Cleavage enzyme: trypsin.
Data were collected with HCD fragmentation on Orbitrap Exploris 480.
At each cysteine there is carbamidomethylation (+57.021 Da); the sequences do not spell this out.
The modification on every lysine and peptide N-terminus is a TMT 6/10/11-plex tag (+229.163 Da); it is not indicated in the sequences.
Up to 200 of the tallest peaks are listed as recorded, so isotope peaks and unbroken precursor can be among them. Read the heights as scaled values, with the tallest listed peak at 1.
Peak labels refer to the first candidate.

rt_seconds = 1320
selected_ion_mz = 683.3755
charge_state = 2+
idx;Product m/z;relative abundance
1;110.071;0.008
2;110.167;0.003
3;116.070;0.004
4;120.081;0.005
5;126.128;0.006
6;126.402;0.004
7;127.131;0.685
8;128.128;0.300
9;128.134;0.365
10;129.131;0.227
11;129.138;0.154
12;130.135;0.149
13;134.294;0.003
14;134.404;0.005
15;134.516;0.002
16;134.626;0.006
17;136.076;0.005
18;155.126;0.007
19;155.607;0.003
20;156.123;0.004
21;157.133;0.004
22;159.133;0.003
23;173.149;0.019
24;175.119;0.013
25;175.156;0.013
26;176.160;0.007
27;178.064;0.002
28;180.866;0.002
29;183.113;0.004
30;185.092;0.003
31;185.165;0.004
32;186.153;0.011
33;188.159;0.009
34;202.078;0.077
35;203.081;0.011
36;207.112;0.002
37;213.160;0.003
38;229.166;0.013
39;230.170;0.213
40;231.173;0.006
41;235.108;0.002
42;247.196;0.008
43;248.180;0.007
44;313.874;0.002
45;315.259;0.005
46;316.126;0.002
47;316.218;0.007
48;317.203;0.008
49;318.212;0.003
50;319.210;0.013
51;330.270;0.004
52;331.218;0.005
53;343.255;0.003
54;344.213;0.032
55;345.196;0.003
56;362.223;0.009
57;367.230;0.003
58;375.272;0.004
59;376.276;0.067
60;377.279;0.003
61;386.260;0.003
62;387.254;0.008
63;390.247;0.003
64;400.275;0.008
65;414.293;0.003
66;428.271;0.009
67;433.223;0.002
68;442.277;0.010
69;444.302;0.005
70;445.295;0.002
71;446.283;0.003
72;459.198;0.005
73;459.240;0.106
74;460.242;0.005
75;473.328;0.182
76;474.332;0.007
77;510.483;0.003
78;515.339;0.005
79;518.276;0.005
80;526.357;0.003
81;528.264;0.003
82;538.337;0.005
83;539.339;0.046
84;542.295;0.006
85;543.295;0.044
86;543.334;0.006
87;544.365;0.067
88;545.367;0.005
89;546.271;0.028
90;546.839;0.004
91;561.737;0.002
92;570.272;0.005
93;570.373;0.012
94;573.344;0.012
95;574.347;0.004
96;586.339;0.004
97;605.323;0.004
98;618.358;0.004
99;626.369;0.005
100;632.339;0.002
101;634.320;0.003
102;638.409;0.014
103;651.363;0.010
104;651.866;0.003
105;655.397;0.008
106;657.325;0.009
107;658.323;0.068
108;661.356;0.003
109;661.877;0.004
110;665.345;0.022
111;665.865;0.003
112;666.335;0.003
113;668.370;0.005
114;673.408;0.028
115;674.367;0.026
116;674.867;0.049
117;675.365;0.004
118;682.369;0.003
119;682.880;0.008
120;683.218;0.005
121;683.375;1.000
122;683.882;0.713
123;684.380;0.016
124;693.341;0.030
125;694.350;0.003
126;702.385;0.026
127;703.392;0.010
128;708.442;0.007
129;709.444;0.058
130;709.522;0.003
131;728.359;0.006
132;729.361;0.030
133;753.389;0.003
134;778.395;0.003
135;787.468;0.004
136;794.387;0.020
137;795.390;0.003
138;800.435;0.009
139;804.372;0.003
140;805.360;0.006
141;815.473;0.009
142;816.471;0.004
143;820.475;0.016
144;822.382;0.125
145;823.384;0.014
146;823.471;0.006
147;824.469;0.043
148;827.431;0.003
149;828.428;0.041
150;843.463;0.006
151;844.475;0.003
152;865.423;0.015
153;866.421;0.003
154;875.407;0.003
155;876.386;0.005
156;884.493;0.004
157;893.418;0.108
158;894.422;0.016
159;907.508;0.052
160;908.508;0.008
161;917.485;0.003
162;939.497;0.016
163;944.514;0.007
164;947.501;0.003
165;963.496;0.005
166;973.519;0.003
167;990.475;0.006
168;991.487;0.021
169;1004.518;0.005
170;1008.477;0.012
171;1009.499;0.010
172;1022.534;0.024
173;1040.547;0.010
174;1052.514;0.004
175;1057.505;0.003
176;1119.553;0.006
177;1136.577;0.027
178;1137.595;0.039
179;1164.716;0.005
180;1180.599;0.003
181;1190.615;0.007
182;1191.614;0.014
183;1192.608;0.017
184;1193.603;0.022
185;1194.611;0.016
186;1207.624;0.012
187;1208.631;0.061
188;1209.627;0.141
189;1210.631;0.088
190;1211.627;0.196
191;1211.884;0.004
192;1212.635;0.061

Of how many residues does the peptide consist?
Peptide length = 8 residues.

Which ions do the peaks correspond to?
| m/z | ion |
|---|---|
| 376.276 | y1+ |
| 473.328 | y2+ |
| 544.365 | y3+ |
| 673.408 | y4+ |
| 820.475 | y5+ |
| 907.508 | y6+ |
| 1022.534 | y7+ |
| 344.213 | b1+ |
| 459.240 | b2+ |
| 546.271 | b3+ |
| 693.341 | b4+ |
| 822.382 | b5+ |
| 893.418 | b6+ |
| 990.475 | b7+ |
| 526.357 | y3-H2O+ |
| 655.397 | y4-H2O+ |
| 1004.518 | y7-H2O+ |
| 528.264 | b3-H2O+ |
| 804.372 | b5-H2O+ |
| 805.360 | b5-NH3+ |
| 875.407 | b6-H2O+ |
| 876.386 | b6-NH3+ |
| 316.218 | a1+ |
| 518.276 | a3+ |
| 665.345 | a4+ |
| 794.387 | a5+ |
| 865.423 | a6+ |
| 674.367 | p-H2O++ |
| 674.867 | p-NH3++ |
| 683.375 | p++ |
| 120.081 | immonium F |
| 230.170 | intact tag |
| 126.128 | reporter ion |
| 127.131 | reporter ion |
| 128.128 | reporter ion |
| 128.134 | reporter ion |
| 129.131 | reporter ion |
| 129.138 | reporter ion |
| 130.135 | reporter ion |
| 231.173 | intact tag 13C |
| 377.279 | y1+ 13C |
| 460.242 | b2+ 13C |
| 474.332 | y2+ 13C |
| 545.367 | y3+ 13C |
| 675.365 | p-NH3++ 13C |
| 683.882 | p++ 13C |
| 684.380 | p++ 13C2 |
| 694.350 | b4+ 13C |
| 795.390 | a5+ 13C |
| 823.384 | b5+ 13C |
| 866.421 | a6+ 13C |
| 894.422 | b6+ 13C |
| 908.508 | y6+ 13C |

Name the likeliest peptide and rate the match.
NDSFEAPK
Confidence in the match: 0.99

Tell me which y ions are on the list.
y1, y2, y3, y4, y5, y6 and y7.

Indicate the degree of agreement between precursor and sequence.
Theoretical m/z 683.3744; mass error +1.7 ppm.